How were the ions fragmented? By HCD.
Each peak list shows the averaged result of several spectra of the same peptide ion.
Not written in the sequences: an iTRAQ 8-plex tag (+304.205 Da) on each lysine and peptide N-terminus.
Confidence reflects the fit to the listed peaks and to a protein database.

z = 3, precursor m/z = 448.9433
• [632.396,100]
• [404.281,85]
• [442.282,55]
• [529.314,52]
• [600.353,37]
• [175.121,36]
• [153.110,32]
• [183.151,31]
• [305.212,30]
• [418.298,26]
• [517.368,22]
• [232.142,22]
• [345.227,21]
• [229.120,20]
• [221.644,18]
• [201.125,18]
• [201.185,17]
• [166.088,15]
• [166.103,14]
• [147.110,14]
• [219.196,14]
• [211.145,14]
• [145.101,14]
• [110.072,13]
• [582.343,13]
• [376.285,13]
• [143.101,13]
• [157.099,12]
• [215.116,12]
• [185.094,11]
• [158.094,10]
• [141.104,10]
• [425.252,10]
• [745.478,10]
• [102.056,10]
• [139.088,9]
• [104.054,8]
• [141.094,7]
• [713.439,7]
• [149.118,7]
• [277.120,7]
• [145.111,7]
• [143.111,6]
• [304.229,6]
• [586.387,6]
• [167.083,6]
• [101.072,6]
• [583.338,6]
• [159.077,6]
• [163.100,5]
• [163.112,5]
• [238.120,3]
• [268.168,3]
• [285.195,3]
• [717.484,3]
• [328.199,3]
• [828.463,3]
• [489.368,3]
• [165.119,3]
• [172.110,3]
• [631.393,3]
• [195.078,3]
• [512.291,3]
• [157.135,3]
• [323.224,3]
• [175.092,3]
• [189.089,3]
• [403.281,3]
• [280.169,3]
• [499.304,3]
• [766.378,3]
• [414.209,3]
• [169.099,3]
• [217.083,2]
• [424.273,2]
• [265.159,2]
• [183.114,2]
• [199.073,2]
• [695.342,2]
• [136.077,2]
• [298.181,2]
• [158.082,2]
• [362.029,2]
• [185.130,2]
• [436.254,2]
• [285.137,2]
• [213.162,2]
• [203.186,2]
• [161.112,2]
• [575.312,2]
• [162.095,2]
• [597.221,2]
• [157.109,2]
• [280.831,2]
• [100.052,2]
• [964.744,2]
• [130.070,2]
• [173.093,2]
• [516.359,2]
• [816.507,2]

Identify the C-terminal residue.
Arginine, written R.

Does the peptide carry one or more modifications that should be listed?
None.

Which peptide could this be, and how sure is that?
  VLDLASPIGR [99%]

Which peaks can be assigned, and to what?
157.099 = SP-28 internal; 157.109 = y(1)-18; 157.135 = LA-28 internal; 158.094 = y(1)-17; 159.077 = AS internal; 167.083 = SP-18 internal; 175.121 = y(1); 183.151 = PI-28 internal; 185.094 = SP internal; 185.130 = LA internal; 201.125 = LD-28 internal; 211.145 = PI internal; 215.116 = y(2)-17; 221.644 = y(4)^2; 229.120 = LD internal; 232.142 = y(2); 265.159 = y(5)^2; 268.168 = PIG internal; 280.169 = SPI-18 internal; 298.181 = SPI internal; 305.212 = whole tag; 328.199 = y(3)-17; 345.227 = y(3); 376.285 = a(1); 404.281 = b(1); 424.273 = y(4)-18; 425.252 = y(4)-17; 442.282 = y(4); 489.368 = a(2); 512.291 = y(5)-17; 517.368 = b(2); 529.314 = y(5); 582.343 = y(6)-18; 583.338 = y(6)-18+i; 600.353 = y(6); 632.396 = b(3); 713.439 = y(7); 717.484 = a(4); 745.478 = b(4); 816.507 = b(5); 828.463 = y(8)

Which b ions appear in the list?
b1, b2, b3, b4 and b5.

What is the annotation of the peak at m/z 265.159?
m/z: 265.159 | Ion: y(5)^2 | Description: the last 5 residues (SPIGR), charge 2+